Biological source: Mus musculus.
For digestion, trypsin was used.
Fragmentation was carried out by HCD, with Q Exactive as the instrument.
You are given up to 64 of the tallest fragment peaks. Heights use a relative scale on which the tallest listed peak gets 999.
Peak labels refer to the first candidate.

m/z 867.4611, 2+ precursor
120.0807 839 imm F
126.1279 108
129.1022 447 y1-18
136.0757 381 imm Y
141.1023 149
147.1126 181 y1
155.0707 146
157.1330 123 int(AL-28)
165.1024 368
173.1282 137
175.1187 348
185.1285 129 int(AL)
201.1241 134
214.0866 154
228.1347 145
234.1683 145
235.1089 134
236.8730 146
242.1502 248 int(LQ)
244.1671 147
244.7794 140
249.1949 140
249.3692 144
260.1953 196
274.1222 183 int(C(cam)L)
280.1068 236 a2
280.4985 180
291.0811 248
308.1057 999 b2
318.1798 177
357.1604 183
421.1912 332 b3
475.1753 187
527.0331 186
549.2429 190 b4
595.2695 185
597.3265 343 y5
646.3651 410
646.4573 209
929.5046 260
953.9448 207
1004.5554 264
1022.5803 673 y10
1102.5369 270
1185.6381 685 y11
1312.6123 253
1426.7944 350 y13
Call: FC(cam)LQYGAALIYTSVK, 90%
Modifications: carbamidomethylation on C2 | Formula: C81H124N18O22S | Explained intensity: 51% | Bonds covered: 6 of 14 | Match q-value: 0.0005 | Residues whose order the peaks leave open: F1-C2, G6-I10, Y11-V14